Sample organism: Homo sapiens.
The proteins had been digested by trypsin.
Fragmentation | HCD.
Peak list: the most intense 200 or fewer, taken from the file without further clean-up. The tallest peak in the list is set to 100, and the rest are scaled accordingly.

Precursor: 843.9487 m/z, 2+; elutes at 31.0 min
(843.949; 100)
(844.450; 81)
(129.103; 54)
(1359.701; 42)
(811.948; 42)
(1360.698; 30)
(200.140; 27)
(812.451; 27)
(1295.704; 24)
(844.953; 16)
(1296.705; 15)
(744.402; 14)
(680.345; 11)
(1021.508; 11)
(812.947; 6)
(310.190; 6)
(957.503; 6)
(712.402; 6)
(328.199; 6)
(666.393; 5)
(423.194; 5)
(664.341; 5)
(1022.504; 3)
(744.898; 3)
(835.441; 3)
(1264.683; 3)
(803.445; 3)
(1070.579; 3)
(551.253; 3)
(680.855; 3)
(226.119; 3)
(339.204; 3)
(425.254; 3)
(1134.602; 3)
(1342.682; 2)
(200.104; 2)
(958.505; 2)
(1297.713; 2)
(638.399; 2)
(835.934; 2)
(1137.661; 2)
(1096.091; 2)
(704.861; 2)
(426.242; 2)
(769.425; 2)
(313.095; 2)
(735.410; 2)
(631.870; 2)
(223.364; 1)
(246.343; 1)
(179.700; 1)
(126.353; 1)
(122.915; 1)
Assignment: GAAKPQLSAAQLQM[+15.9949]EK
Conf.: firm, 99%
Monoisotopic mass: 1685.8771 Da | Precursor mass error: +3.4 ppm | From protein: Homeobox protein Hox-D10 (HOXD10, P28358) | Residues: 184-199 | Species: Homo sapiens | Neutral mass: 1685.883 Da
Ions assigned:
m/z 843.949: precursor^2
m/z 844.450: precursor^2 isotope
m/z 129.103: y1-H2O
m/z 1359.701: y12
m/z 811.948: precursor-CH4SO^2
m/z 1360.698: y12 isotope
m/z 812.451: precursor-CH4SO^2 isotope
m/z 1295.704: y12-CH4SO
m/z 844.953: precursor^2 2nd isotope
m/z 1296.705: y12-CH4SO isotope
m/z 744.402: y13^2
m/z 680.345: y12^2
m/z 1021.508: y9
m/z 812.947: precursor-CH4SO^2 2nd isotope
m/z 310.190: b4-H2O
m/z 957.503: y9-CH4SO
m/z 712.402: y13-CH4SO^2
m/z 328.199: b4
m/z 666.393: b7
m/z 423.194: y3
m/z 664.341: y5
m/z 1022.504: y9 isotope
m/z 744.898: y13^2 isotope
m/z 835.441: precursor-NH3^2
m/z 551.253: y4
m/z 339.204: int PQL
m/z 425.254: b5
m/z 1134.602: y10
m/z 1342.682: y12-NH3
m/z 200.104: b3
m/z 958.505: y9-CH4SO isotope
m/z 1297.713: y12-CH4SO 2nd isotope
m/z 638.399: a7
m/z 735.410: b8-H2O